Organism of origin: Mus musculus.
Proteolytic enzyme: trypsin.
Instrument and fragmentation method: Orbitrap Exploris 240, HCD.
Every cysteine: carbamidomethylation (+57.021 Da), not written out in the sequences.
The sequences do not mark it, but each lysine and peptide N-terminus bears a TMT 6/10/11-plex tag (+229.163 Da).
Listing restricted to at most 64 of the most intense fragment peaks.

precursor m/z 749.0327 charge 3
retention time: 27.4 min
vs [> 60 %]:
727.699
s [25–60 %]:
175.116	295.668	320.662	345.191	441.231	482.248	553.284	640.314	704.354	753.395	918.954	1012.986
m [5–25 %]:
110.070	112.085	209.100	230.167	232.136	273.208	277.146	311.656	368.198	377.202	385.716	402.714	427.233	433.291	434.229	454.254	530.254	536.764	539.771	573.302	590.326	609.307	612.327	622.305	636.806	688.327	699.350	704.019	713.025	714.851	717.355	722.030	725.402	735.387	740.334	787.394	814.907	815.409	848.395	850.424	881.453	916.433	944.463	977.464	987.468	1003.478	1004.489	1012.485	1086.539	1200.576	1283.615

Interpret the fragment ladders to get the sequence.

Precursor (3+) at m/z 749.0327: neutral mass 2244.076 Da.

For the y series, read from the C-terminus and start from water plus a proton (19.018):
y1 175.116: +156.098 = R
y2 232.136: +57.020 = G
y4 434.229: +202.093 = perhaps A + M, or T + T (order unknown)
y5 590.326: +156.097 = R
y? 1004.489: +414.163 = a gap, left open
From the last y ion to the intact peptide (MH+): 1240.59 = a gap, left open

b series, reading in from the N-terminus, initial value a proton (1.007):
b1 345.191: +344.184 = D with the terminal +229.16
b2 482.248: +137.057 = H
b3 553.284: +71.036 = A
b4 640.314: +87.030 = S
b5 753.395: +113.081 = L/I
b6 881.453: +128.058 = Q

From b 881.453, y 1004.489 and the neutral mass: 360.15 = a gap, left open

Together the steps give DHASLQ[360.15][414.163]R[202.093]GR, with each open stretch written as its mass. Any L could be I.

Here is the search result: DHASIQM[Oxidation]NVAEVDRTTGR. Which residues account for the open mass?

- M[Oxidation]NV: calculated 360.147, observed 360.15
- AEVD: calculated 414.175, observed 414.163
- TT: calculated 202.095, observed 202.093
Whole peptide: calculated 2244.112 Da, measured 2244.076.

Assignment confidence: very strong
Ion assignments:
m/z 110.070: imm(H)
m/z 112.085: imm(R-17)
m/z 175.116: y1
m/z 209.100: int(HA)
m/z 230.167: cleaved tag
m/z 232.136: y2
m/z 277.146: b3^2+
m/z 295.668: y5^2+
m/z 311.656: b4-18^2+
m/z 320.662: b4^2+
m/z 345.191: b1
m/z 368.198: b5-18^2+
m/z 377.202: b5^2+
m/z 402.714: y7^2+
m/z 434.229: y4
m/z 441.231: b6^2+
m/z 454.254: a2
m/z 482.248: b2
m/z 553.284: b3
m/z 573.302: y5-17
m/z 590.326: y5
m/z 609.307: y11^2+
m/z 622.305: b4-18
m/z 640.314: b4
m/z 688.327: y6-17
m/z 725.402: a5
m/z 727.699: parent-64^3+
m/z 735.387: b5-18
m/z 753.395: b5
m/z 787.394: y7-17
m/z 881.453: b6
m/z 916.433: y8-17
m/z 987.468: y9-17
m/z 1004.489: y9
m/z 1086.539: y10-17
m/z 1200.576: y11-17